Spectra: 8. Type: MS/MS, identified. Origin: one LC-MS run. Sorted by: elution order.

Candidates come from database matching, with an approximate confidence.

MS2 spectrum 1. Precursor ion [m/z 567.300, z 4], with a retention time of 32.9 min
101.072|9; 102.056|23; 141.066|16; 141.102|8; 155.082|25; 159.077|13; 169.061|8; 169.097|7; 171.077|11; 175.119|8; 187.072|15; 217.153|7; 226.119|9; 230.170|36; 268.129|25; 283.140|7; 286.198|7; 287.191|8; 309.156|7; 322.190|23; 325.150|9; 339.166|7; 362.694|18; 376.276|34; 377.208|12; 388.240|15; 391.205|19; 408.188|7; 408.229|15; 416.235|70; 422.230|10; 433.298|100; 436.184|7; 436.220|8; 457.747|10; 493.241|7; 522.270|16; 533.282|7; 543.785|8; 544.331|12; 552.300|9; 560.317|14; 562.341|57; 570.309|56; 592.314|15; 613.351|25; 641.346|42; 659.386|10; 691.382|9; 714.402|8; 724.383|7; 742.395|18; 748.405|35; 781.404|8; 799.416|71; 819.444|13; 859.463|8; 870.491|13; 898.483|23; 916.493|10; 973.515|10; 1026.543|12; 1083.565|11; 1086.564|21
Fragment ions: {"immonium Q": 101.072, "immonium E": 102.056, "internal TG-H2O": 141.066, "internal PA-CO": 141.102, "internal PG": 155.082, "internal TG": 159.077, "internal GE-H2O": 169.061, "internal PA": 169.097, "internal P[Oxidation]G": 171.077, "internal GE": 187.072, "y2 2+": 217.153, "internal PGA": 226.119, "tag ion": 230.170, "internal GPP[Oxidation]": 268.129, "internal QGP": 283.140, "b1": 287.191, "internal GPP[Oxidation]G": 325.150, "internal P[Oxidation]GPA": 339.166, "y1": 376.276, "a2": 388.240, "b2": 416.235, "y2": 433.298, "internal PP[Oxidation]GPA": 436.220, "internal PP[Oxidation]GPAG": 493.241, "y9 2+": 543.785, "y3-H2O": 544.331, "b4-H2O": 552.300, "y3": 562.341, "b4": 570.309, "y10 2+": 592.314, "a5": 613.351, "b5": 641.346, "y4": 691.382, "a6": 714.402, "b6-H2O": 724.383, "b6": 742.395, "y5": 748.405, "b7-H2O": 781.404, "b7": 799.416, "y6": 819.444, "a8": 870.491, "b8": 898.483, "y7": 916.493, "y8": 973.515, "b9": 1026.543, "b10": 1083.565, "y9": 1086.564}
Rank 1: [TMT6plex]-GEPGATGVQGPP[Oxidation]GPAGEEGK[TMT6plex] (probable, 90%)

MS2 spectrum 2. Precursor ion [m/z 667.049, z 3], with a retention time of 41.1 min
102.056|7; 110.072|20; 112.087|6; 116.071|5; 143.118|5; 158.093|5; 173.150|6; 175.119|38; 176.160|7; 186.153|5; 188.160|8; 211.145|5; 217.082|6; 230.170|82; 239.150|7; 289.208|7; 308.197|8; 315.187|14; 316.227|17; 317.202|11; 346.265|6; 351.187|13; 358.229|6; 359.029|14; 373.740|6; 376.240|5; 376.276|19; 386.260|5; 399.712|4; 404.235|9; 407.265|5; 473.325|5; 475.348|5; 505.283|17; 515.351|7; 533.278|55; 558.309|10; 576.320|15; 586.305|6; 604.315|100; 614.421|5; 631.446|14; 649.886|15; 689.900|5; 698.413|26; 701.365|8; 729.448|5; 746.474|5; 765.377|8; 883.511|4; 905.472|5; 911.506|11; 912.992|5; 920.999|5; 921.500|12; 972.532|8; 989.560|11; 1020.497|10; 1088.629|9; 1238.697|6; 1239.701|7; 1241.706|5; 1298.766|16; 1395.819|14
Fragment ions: {"immonium E": 102.056, "immonium R-NH3": 112.087, "y1-NH3": 158.093, "y1": 175.119, "internal PL": 211.145, "internal SE": 217.082, "tag ion": 230.170, "a1": 289.208, "internal PPL": 308.197, "y3 2+": 316.227, "b1": 317.202, "y4 2+": 373.740, "a2": 376.240, "b2": 404.235, "internal PPLV": 407.265, "a3": 505.283, "y2-NH3": 515.351, "b3": 533.278, "a4": 576.320, "b4-H2O": 586.305, "b4": 604.315, "y3-NH3": 614.421, "y3": 631.446, "y9 2+": 649.886, "y10-NH3 2+": 689.900, "y10 2+": 698.413, "b5": 701.365, "y4-NH3": 729.448, "y4": 746.474, "a7": 883.511, "b7": 911.506, "y6-NH3": 972.532, "y6": 989.560, "y7": 1088.629, "y9": 1298.766, "y10": 1395.819}
Rank 1: [TMT6plex]-SSEAPPLVNEDVK[TMT6plex]R (confident, 99%)

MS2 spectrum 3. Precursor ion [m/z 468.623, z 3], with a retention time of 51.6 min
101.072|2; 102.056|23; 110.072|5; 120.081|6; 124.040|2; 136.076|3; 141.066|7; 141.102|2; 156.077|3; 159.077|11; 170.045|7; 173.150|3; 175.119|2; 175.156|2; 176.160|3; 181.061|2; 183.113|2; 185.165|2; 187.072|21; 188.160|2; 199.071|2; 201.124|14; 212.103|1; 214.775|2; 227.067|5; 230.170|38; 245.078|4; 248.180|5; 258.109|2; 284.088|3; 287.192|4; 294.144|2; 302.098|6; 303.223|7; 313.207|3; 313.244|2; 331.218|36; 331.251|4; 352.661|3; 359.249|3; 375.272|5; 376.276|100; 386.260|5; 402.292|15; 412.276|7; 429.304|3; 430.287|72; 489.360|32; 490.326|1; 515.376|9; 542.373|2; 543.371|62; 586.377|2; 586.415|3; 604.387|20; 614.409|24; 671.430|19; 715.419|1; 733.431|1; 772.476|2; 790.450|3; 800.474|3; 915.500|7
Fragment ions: {"immonium E": 102.056, "internal GE-CO": 159.077, "internal GE": 187.072, "internal ED-H2O": 227.067, "tag ion": 230.170, "internal ED": 245.078, "internal AGE": 258.109, "internal GED-H2O": 284.088, "internal GED": 302.098, "a1": 303.223, "b1": 331.218, "y1-NH3": 359.249, "y1": 376.276, "a2": 402.292, "b2-H2O": 412.276, "b2": 430.287, "y2": 489.360, "a3": 515.376, "b3": 543.371, "y3-H2O": 586.377, "a4": 586.415, "y3": 604.387, "b4": 614.409, "b5": 671.430, "y4-H2O": 715.419, "y4": 733.431, "a6": 772.476, "y5": 790.450, "b6": 800.474, "b7": 915.500}
Rank 1: [TMT6plex]-TVLAGEDLK[TMT6plex] (confident, 99%)

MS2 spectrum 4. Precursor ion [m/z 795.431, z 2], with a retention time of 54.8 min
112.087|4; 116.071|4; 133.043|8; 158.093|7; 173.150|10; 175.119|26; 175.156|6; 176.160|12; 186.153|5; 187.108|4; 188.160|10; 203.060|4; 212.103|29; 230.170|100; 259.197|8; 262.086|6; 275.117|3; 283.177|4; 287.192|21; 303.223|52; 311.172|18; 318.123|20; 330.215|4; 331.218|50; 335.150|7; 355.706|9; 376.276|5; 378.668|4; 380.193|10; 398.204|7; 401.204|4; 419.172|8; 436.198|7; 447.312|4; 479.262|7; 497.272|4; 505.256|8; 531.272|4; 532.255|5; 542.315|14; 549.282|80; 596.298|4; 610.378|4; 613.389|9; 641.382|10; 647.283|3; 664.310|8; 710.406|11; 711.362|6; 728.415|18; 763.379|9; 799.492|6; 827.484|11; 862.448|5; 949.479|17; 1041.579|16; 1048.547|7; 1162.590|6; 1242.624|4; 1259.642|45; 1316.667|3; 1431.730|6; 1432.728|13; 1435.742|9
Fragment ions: {"immonium R-NH3": 112.087, "immonium C(cam)": 133.043, "y1-NH3": 158.093, "y1": 175.119, "internal VS": 187.108, "internal PN": 212.103, "tag ion": 230.170, "internal TC[Carbamidomethyl]": 262.086, "a1": 303.223, "internal PNV": 311.172, "y2-NH3": 318.123, "b1": 331.218, "y2": 335.150, "internal PNVS": 398.204, "internal SVVD": 401.204, "y3-NH3": 419.172, "y3": 436.198, "internal PNVSV": 497.272, "y4-H2O": 531.272, "y4-NH3": 532.255, "b3": 542.315, "y4": 549.282, "a4": 613.389, "b4": 641.382, "y5-NH3": 647.283, "y5": 664.310, "b5-H2O": 710.406, "b5": 728.415, "y6": 763.379, "a6": 799.492, "b6": 827.484, "y7": 862.448, "y8": 949.479, "b8": 1041.579, "y9": 1048.547, "y10": 1162.590, "y11-NH3": 1242.624, "y11": 1259.642}
Rank 1: [TMT6plex]-TPNVSVVDLTC[Carbamidomethyl]R (confident, 99%)

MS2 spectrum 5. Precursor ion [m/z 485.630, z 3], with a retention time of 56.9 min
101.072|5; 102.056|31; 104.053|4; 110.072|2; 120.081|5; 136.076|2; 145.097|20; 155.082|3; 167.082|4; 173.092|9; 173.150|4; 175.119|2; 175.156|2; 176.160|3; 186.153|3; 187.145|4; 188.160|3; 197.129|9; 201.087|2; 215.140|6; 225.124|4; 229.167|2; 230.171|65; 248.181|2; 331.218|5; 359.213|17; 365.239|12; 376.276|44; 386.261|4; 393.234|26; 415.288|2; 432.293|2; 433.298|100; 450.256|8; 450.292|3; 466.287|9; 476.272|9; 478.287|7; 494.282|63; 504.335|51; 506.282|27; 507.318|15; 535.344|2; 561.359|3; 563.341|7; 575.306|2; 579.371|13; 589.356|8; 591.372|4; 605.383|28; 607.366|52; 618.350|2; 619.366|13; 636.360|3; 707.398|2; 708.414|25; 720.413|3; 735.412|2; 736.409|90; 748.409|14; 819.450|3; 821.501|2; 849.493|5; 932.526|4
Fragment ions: {"immonium E": 102.056, "immonium Y": 136.076, "internal TA-CO": 145.097, "internal TA-H2O": 155.082, "internal TA": 173.092, "internal TL-CO": 187.145, "internal TL-H2O": 197.129, "internal TL": 215.140, "tag ion": 230.171, "a1": 365.239, "y1": 376.276, "b1": 393.234, "y2-H2O": 415.288, "y2": 433.298, "a2": 466.287, "b2-H2O": 476.272, "b2": 494.282, "y3": 504.335, "a3": 579.371, "b3-H2O": 589.356, "y4": 605.383, "b3": 607.366, "a4": 708.414, "b4": 736.409, "a5": 821.501, "b5": 849.493, "b6-H2O": 932.526}
Rank 1: [TMT6plex]-YTLEITAGK[TMT6plex] picked at isotope +1 (confident, 99%)

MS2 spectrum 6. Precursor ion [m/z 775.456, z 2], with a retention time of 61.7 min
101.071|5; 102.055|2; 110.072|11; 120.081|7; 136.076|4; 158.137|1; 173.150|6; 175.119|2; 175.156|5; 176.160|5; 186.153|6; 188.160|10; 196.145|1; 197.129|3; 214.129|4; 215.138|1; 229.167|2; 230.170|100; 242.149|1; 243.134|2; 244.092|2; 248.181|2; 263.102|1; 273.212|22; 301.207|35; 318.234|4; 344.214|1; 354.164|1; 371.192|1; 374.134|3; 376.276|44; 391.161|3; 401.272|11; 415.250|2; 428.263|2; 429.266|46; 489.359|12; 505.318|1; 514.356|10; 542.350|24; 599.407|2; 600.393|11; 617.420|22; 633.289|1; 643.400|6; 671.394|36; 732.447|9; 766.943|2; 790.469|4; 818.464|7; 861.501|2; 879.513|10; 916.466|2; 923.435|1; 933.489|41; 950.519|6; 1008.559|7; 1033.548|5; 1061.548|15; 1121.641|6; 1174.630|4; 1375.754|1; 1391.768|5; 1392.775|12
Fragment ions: {"immonium Q": 101.071, "immonium E": 102.055, "immonium F": 120.081, "internal LE-CO": 215.138, "tag ion": 230.170, "internal QL": 242.149, "internal LE": 243.134, "internal N[Deamidated]Q": 244.092, "internal FN[Deamidated]": 263.102, "a1": 273.212, "b1": 301.207, "internal QLE": 371.192, "y1": 376.276, "internal FN[Deamidated]Q": 391.161, "a2": 401.272, "b2": 429.266, "y2": 489.359, "a3": 514.356, "b3": 542.350, "y3-H2O": 599.407, "y3-NH3": 600.393, "y3": 617.420, "a4": 643.400, "b4": 671.394, "y4": 732.447, "precursor-NH3 2+": 766.943, "a5": 790.469, "b5": 818.464, "y5": 879.513, "b6-NH3": 916.466, "b6": 933.489, "y6": 1008.559, "a7": 1033.548, "b7": 1061.548, "y7": 1121.641, "b8": 1174.630}
Rank 1: [TMT6plex]-AQLEFN[Deamidated]QIK[TMT6plex] (confident, 99%)

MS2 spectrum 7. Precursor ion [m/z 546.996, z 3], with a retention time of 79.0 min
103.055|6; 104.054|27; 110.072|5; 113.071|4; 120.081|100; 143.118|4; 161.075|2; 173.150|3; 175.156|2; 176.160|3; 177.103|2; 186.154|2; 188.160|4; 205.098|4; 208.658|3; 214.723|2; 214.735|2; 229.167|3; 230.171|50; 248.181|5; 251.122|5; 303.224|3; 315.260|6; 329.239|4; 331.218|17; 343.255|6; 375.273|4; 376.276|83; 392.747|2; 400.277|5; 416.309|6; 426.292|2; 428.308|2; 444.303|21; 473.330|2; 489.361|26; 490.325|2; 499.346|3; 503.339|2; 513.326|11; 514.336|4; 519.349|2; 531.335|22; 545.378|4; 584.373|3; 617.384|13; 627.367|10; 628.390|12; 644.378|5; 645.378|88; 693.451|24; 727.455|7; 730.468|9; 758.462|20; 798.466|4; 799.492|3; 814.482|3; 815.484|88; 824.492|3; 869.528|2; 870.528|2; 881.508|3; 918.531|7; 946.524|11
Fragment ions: {"immonium M": 104.054, "immonium F": 120.081, "internal FG-CO": 177.103, "internal FG": 205.098, "tag ion": 230.171, "a1": 303.224, "b1": 331.218, "y1": 376.276, "a2": 416.309, "b2-H2O": 426.292, "b2": 444.303, "y2": 489.361, "a3": 503.339, "b3-H2O": 513.326, "b3": 531.335, "a4": 617.384, "b4-H2O": 627.367, "b4": 645.378, "y4": 693.451, "a5": 730.468, "b5": 758.462, "b6": 815.484, "y5": 824.492, "y6": 881.508, "a7": 918.531, "b7": 946.524}
Rank 1: [TMT6plex]-TISNLGMFGIK[TMT6plex] (confident, 99%)

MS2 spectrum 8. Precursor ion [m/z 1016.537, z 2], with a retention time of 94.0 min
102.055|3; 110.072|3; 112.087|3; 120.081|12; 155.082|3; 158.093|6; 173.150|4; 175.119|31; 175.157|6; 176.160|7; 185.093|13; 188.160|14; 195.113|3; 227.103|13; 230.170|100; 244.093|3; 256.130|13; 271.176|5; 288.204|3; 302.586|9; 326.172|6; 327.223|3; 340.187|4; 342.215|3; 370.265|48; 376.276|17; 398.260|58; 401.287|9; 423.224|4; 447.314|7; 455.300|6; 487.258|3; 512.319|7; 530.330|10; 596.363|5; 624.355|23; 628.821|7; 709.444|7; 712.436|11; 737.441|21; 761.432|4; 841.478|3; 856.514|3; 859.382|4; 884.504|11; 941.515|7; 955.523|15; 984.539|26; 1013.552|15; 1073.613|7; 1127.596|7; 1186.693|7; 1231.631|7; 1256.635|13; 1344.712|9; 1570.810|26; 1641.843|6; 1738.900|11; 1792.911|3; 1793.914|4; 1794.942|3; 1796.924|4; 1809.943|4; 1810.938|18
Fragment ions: {"immonium E": 102.055, "immonium R-NH3": 112.087, "immonium F": 120.081, "y1-NH3": 158.093, "y1": 175.119, "tag ion": 230.170, "y2-NH3": 271.176, "y2": 288.204, "b1": 327.223, "internal PEI": 340.187, "a2": 370.265, "b2": 398.260, "y3": 401.287, "internal PEIF": 487.258, "y4-H2O": 512.319, "y4": 530.330, "a4": 596.363, "b4": 624.355, "a5": 709.444, "y6-CH4SO": 712.436, "b5": 737.441, "y7-CH4SO": 841.478, "a6": 856.514, "b6": 884.504, "y8-CH4SO": 955.523, "precursor-CH4SO 2+": 984.539, "b7": 1013.552, "b8": 1127.596, "y10-CH4SO": 1231.631, "b9": 1256.635, "y11-CH4SO": 1344.712, "y13-CH4SO": 1570.810, "y14-CH4SO": 1641.843}
Rank 1: [TMT6plex]-PAPEIFENEVM[Oxidation]ELLR (confident, 99%)

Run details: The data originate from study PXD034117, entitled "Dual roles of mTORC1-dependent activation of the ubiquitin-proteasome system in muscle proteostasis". The sample derives from Mus musculus. The sample: material: skeletal muscle. Enzyme used for proteolysis: trypsin. The peptides were measured on Q Exactive HF.